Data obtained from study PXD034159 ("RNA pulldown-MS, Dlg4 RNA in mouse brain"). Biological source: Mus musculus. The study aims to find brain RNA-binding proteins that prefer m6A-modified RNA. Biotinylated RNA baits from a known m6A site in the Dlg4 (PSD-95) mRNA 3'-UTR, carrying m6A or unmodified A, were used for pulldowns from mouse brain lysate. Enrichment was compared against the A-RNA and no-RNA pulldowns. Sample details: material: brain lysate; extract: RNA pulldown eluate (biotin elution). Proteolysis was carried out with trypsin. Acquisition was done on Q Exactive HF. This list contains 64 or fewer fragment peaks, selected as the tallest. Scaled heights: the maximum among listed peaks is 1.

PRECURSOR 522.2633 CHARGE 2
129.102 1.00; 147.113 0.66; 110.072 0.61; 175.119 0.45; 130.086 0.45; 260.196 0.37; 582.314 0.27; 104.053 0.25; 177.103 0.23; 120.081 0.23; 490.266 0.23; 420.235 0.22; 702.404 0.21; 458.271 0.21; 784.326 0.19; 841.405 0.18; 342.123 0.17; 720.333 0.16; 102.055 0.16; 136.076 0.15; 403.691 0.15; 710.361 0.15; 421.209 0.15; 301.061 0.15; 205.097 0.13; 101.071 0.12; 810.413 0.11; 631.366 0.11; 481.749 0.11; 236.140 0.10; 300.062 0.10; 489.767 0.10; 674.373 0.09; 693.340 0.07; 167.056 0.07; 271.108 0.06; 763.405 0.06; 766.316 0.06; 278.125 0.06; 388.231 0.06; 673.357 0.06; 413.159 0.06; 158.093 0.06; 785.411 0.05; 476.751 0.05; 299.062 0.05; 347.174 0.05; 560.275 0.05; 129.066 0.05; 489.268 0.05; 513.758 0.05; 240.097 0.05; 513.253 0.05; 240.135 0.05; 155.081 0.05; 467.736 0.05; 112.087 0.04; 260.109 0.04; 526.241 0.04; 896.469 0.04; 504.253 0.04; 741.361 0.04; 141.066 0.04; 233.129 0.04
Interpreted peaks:
147.11  y1 +K
260.20  y2 +I
631.37  y5 +LEE
702.40  y6 +A
420.24  y7++ +H
342.12  b3 +M(+15.99)GH
413.16  b4 +A
526.24  b5 +L
784.33  b7 +EE
129.10  y1-H2O
130.09  y1-NH3
141.07  b2-CH4SO
278.13  b3-CH4SO
720.33  b7-CH4SO
766.32  b7-H2O
490.27  parent-CH4SO++
513.25  parent-H2O++
102.06  imm(E)
104.05  imm(M)
110.07  imm(H)
513.76  parent-H2O++ iso1
Candidate peptides:
- M(+15.99)GHALEEIK: almost certain, 99%
Modified residues: oxidation on M1 | Elemental formula: C44H74N12O15S | Monoisotopic mass: 1042.5117 Da | Precursor mass error: +0.3 ppm | Explained intensity: 54% | Cleavages seen: 6 of 8 | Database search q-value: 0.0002 | From protein: KH domain-containing, RNA-binding, signal transduction-associated protein 3 (Khdrbs3, Q9R226) | Taxon: Mus musculus | Observed mass: 1042.512 Da